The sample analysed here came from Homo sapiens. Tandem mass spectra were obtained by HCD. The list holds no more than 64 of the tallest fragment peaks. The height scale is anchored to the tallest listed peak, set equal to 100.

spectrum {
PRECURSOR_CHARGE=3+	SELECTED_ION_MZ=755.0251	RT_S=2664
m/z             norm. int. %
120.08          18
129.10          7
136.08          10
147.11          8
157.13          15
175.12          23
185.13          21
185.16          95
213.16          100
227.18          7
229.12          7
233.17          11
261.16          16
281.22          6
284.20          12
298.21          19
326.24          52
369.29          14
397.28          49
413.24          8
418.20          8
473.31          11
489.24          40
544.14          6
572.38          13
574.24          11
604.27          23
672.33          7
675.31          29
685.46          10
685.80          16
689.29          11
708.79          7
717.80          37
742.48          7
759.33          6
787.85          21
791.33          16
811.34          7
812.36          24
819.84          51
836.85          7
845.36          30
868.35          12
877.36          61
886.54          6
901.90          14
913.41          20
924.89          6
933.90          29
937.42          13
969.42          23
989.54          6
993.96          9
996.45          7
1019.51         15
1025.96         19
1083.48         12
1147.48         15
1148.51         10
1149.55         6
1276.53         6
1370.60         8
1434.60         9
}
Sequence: VILAIDGFGTESM[+15.9949]THADAQDR (confidence 99%)
Modified residues: oxidation on M13
Chemical formula: C95H151N27O35S
Calculated mass: 2262.0587 Da
Precursor mass error: -2.3 ppm
Matched intensity: 85%
Protein match: PDZ and LIM domain protein 3 (PDLIM3, Q53GG5)
Location: 48-68
Residues whose order the peaks leave open: V1-I2, S12-M13, Q19-D20
Peak identities:
ion	m/z
b2	213.16
a2	185.16
y16^2	877.36
b3	326.24
y15^2	819.84
b4	397.28
y4	489.24
y13^2	717.80
y16-64^2	845.36
y17^2	933.90
y6	675.31
y7	812.36
y18^2	969.42
y5	604.27
y1	175.12
y15-64^2	787.85
internal LA	185.13
y8	913.41
internal ILA	298.21
y19^2	1025.96
immonium F	120.08
y14^2	791.33
y13-64^2	685.80
internal LA-28	157.13
y10	1147.48
y17-64^2	901.90
a4	369.29
y18-64^2	937.42
y16-18^2	868.35
y10-64	1083.48
y10^2	574.24
y12^2	689.29
y13	1434.60
y19-64^2	993.96
y3	418.20
internal LAID	413.24
y13-64	1370.60
internal IL	227.18
internal ID	229.12
y13-18^2	708.79
y9-64	996.45
y11	1276.53
y14-64^2	759.33
y17-18^2	924.89